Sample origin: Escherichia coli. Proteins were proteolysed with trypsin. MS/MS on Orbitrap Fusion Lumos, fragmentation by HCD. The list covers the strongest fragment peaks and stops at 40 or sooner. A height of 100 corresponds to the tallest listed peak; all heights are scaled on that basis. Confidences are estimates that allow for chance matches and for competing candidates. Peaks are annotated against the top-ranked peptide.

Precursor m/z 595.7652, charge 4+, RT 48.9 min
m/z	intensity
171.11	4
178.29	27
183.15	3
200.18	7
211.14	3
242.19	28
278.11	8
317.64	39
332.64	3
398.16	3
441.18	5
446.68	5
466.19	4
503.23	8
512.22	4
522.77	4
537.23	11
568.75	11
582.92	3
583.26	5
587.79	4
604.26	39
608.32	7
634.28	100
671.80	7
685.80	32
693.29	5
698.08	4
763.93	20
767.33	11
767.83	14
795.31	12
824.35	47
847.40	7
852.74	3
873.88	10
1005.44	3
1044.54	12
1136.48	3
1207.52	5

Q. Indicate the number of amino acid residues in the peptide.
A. 20 amino acid residues.

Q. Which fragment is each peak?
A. 466.19 [y3 +MC[+57.0215]R], 537.23 [y4 +A], 634.28 [y5 +P], 317.64 [y5²⁺], 847.40 [y7 +NV], 332.64 [b6²⁺], 795.31 [b7 +M], 398.16 [b7²⁺], 446.68 [b8²⁺ +P], 1005.44 [b9 +L], 503.23 [b9²⁺], 1136.48 [b10 +M], 568.75 [b10²⁺], 1207.52 [b11 +A], 604.26 [b11²⁺], 685.80 [b12²⁺ +Y], 767.33 [b13²⁺ +Y], 824.35 [b14²⁺ +N], 873.88 [b15²⁺ +V], 582.92 [b15³⁺], 183.15 [internal-PL-CO], 211.14 [internal-PL], 278.11 [internal-YN], 441.18 [internal-YYN], 583.26 [b15³⁺ iso1], 767.83 [b13²⁺ iso1]

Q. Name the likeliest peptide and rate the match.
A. {"TGHHC[+57.0215]AMPLMAYYNVPAMC[+57.0215]R": "very high, 99%"}

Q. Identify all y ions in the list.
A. y3, y4, y5 and y7.

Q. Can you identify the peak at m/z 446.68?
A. At m/z 446.68 the ion is b8²⁺, which denotes the first 8 residues (TGHHCAMP), charge 2+.